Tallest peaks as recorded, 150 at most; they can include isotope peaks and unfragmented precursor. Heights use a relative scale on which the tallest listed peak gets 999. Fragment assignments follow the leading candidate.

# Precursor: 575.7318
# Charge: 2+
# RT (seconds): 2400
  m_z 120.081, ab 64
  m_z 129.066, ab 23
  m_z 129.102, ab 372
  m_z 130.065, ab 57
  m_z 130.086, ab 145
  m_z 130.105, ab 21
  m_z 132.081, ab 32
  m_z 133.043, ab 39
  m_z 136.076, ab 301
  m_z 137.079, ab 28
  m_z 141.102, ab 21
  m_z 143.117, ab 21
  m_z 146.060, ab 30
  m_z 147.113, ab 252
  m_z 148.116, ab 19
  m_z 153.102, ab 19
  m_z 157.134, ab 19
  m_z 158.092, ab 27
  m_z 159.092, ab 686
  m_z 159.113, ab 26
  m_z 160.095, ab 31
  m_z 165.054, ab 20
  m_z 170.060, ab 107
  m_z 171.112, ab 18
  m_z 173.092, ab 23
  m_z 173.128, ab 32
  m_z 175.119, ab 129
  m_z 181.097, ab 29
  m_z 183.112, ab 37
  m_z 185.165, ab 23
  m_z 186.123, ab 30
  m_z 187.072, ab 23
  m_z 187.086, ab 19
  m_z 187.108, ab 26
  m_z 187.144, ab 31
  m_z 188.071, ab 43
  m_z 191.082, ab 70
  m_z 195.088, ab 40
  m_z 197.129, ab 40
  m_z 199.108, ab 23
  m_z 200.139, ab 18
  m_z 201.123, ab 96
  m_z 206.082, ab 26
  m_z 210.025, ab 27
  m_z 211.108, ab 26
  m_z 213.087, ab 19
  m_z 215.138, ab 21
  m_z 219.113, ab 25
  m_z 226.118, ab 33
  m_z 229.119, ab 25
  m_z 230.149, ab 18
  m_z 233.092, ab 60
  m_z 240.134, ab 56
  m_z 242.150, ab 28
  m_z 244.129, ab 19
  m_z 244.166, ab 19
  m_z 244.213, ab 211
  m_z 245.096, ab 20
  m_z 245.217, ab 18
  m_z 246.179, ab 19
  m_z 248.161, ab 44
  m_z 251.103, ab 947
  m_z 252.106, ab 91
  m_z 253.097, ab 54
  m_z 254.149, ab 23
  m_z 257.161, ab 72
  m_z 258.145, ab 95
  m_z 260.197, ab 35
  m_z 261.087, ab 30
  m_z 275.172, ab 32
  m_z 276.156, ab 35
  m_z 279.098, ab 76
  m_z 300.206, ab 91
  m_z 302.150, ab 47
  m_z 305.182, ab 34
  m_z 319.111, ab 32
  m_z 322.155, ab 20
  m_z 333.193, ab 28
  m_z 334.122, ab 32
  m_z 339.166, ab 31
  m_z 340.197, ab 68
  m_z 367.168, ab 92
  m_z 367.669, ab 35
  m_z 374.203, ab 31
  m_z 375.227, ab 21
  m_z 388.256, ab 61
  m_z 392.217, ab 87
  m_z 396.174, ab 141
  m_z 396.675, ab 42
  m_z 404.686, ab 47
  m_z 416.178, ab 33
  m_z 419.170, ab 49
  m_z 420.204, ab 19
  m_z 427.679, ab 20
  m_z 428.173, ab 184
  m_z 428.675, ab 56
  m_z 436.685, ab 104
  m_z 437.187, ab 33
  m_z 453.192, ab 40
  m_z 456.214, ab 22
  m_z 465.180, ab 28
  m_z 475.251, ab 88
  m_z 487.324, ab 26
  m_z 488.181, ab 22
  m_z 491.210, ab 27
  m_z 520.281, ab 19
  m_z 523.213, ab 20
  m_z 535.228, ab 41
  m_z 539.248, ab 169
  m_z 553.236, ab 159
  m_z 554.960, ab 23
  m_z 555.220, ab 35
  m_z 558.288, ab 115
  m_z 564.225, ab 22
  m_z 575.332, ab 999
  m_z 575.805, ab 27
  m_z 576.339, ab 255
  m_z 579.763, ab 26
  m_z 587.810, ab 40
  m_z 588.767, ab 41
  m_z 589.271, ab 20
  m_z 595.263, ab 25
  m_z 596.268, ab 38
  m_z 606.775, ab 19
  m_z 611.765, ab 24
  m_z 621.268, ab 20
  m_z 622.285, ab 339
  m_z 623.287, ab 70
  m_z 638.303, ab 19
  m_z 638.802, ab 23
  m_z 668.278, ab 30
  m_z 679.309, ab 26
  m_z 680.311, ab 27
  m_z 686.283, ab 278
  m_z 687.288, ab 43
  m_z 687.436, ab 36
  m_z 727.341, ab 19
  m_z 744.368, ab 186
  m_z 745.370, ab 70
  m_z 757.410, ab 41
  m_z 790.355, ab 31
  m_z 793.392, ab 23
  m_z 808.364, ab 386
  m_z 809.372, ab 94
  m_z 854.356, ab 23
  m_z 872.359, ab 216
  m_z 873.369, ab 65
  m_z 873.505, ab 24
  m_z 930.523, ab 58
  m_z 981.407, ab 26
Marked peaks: [(147.11, "y1 +K"), (248.16, "y2 +T"), (305.18, "y3 +G"), (392.22, "y4 +S"), (539.25, "y5 +M[Oxidation]"), (686.28, "y6 +M[Oxidation]"), (872.36, "y7 +W"), (436.69, "y7^2+"), (279.10, "b2 +DY"), (465.18, "b3 +W"), (129.10, "y1-H2O"), (130.09, "y1-NH3"), (230.15, "y2-H2O"), (374.20, "y4-H2O"), (475.25, "y5-CH4SO"), (622.29, "y6-CH4SO"), (668.28, "y6-H2O"), (808.36, "y7-CH4SO"), (854.36, "y7-H2O"), (404.69, "y7-CH4SO^2+"), (427.68, "y7-H2O^2+"), (428.17, "y7-NH3^2+"), (261.09, "b2-H2O"), (251.10, "a2"), (334.12, "int. WM[Oxidation]"), (136.08, "imm(Y)"), (159.09, "imm(W)"), (130.11, "y1-H2O M+1"), (137.08, "imm(Y) M+1"), (148.12, "y1 M+1"), (160.10, "imm(W) M+1"), (252.11, "a2 M+1"), (428.68, "y7-NH3^2+ M+1"), (437.19, "y7^2+ M+1"), (623.29, "y6-CH4SO M+1"), (687.29, "y6 M+1"), (809.37, "y7-CH4SO M+1"), (873.37, "y7 M+1")]
Interpretation: DYWM[Oxidation]M[Oxidation]SGTK (very strong, 99%)
Mods: oxidation on M4 and oxidation on M5; Theoretical neutral mass: 1149.4471 Da; Mass error: +1.7 ppm; Matched intensity: 49%; Source protein: Calcium-transporting ATPase (EHI_030830, C4M1F1); Taxon: Entamoeba histolytica; Measured neutral mass: 1149.449 Da

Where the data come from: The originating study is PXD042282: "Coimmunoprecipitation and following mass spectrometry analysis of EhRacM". The material is from Entamoeba histolytica HM-1:IMSS. Recorded for this sample: strain: HM-1:IMSS; material: trophozoites; genotype: HA-EhRacM overexpression; treatment: DSP crosslinking; medium: BIS medium; extract: anti-HA co-immunoprecipitation eluate. The protein sample was treated with trypsin for digestion. Recorded on Orbitrap Fusion Lumos.